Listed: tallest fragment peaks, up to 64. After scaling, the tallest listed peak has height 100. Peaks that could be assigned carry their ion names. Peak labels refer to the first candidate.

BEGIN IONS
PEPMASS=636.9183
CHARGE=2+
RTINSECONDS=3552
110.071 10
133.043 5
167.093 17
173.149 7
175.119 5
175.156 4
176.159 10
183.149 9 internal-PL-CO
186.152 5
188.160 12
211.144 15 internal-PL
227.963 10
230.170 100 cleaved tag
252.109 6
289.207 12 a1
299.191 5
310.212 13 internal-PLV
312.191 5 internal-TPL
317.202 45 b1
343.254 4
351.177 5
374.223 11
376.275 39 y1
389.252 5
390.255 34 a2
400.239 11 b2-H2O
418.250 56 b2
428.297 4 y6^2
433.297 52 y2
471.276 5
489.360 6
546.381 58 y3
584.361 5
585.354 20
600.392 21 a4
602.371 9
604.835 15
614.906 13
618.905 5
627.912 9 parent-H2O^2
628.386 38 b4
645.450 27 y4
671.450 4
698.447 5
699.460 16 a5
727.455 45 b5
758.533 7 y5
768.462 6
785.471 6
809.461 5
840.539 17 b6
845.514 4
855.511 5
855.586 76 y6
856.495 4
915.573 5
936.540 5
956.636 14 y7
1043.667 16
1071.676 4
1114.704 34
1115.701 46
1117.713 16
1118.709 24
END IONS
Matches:
- (tmt)-STPLVLGK(tmt) (confidence 0.99)
Mods: a TMT 6/10/11-plex tag on the N-terminus and a TMT 6/10/11-plex tag on K8 | Formula: C53[13C]8H107N11[15N]2O15 | Bonds covered: 7 of 7 | Protein match: Malate dehydrogenase, mitochondrial (Mdh2, Q9VEB1) | Position in protein: 289-296 | Observed mass: 1271.822 Da

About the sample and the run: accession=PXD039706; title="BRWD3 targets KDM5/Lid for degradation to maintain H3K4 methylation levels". Sampled organism(s): Drosophila melanogaster. Conditions of this sample: material: embryos; time: 18-24 h after egg laying; extract: anti-HA immunoprecipitation; mixed conditions: BRWD3-HA IP and Oregon-R control IP, 3 replicates each. Protein cleavage by trypsin. Spectra were acquired by HCD fragmentation; the instrument was Orbitrap Fusion.